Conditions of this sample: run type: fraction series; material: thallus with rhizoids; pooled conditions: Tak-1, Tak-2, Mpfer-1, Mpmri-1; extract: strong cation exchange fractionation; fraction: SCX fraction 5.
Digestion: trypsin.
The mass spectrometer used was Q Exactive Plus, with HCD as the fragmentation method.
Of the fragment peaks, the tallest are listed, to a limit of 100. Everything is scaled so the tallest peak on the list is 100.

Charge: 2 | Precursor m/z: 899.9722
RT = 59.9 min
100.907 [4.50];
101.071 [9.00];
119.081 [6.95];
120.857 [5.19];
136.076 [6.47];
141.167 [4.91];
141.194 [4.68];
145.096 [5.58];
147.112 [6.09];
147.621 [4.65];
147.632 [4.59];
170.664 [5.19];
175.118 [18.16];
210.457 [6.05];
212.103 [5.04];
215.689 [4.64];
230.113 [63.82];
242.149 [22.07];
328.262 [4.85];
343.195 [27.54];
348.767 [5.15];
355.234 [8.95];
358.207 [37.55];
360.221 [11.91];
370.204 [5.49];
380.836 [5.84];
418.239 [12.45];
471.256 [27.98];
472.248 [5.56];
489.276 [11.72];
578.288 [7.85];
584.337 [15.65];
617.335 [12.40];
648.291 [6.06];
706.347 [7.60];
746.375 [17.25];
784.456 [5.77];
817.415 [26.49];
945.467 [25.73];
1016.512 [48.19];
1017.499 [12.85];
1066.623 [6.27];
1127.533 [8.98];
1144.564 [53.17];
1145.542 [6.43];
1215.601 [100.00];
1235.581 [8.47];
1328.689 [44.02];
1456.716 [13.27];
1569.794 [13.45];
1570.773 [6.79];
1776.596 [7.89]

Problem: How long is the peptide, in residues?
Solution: A total of 17 residues.

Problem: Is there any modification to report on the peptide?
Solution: No, none to report.

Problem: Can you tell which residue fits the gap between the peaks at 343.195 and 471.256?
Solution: Observed difference: 128.061. Matching residue: glutamine (Q). Residue mass: 128.059.

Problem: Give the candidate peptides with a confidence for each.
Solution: {"TQLQIAQAQAEQAGSVR": 0.99}

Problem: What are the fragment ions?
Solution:
175.118	y1
418.239	y4
489.276	y5
617.335	y6
746.375	y7
817.415	y8
945.467	y9
1016.512	y10
1144.564	y11
1215.601	y12
1328.689	y13
230.113	b2
343.195	b3
471.256	b4
584.337	b5
472.248	y5-NH3
1127.533	y11-NH3
212.103	b2-H2O
242.149	int QL
355.234	int LQI
370.204	int QLQ
101.071	immonium Q

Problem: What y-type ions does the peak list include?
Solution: y1, y4, y5, y6, y7, y8, y9, y10, y11, y12 and y13.

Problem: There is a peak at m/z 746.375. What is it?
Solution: The ion y7 accounts for m/z 746.375: the last 7 residues (EQAGSVR), charge 1+.

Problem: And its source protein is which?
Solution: CID domain-containing protein (AXG93_3545s1040, A0A176VVV9), residues 288 to 304 (not unique: other genes encoding it, 1).

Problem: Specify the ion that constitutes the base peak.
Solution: Identity of m/z 1215.601: y12 - the last 12 residues (AQAQAEQAGSVR), charge 1+.